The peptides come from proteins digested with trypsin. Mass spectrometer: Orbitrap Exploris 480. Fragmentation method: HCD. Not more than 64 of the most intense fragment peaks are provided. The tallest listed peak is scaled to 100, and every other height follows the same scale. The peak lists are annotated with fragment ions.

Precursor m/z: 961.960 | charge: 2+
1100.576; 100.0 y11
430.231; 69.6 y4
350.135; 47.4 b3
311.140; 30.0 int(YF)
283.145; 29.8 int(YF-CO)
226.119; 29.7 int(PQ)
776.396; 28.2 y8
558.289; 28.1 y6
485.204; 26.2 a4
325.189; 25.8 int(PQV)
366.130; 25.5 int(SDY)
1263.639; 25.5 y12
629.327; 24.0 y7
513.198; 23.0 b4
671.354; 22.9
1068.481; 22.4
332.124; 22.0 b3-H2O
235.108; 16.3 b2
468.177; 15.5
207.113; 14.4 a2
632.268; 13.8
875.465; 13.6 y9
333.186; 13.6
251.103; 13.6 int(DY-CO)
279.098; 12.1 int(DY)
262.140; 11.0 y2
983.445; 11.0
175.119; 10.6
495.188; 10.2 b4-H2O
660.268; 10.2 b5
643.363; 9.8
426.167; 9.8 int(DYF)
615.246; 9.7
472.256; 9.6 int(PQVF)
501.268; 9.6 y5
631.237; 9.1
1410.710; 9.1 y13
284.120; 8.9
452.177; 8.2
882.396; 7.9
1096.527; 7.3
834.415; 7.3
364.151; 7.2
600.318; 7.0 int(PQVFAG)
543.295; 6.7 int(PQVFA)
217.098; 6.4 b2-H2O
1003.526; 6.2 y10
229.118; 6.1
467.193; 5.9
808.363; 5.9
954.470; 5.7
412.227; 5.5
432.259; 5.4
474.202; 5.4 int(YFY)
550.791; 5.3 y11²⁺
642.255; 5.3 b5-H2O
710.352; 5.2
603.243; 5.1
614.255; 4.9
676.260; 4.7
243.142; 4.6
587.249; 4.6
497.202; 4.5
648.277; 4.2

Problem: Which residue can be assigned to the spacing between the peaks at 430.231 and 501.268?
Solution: They sit 71.037 apart, and that matches alanine (A) (residue mass 71.037).

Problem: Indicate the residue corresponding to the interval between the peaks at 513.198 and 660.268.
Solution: The separation is 147.070, consistent with phenylalanine (F) at residue mass 147.068.

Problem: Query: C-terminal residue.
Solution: Lysine, written K.

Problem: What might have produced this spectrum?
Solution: FSDYFYPQVFAGAPADK
Confidence: probable, 90%

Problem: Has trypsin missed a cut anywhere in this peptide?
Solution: No, none.

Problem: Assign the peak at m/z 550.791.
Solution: It is y11²⁺ at m/z 550.791: the last 11 residues (PQVFAGAPADK), charge 2+.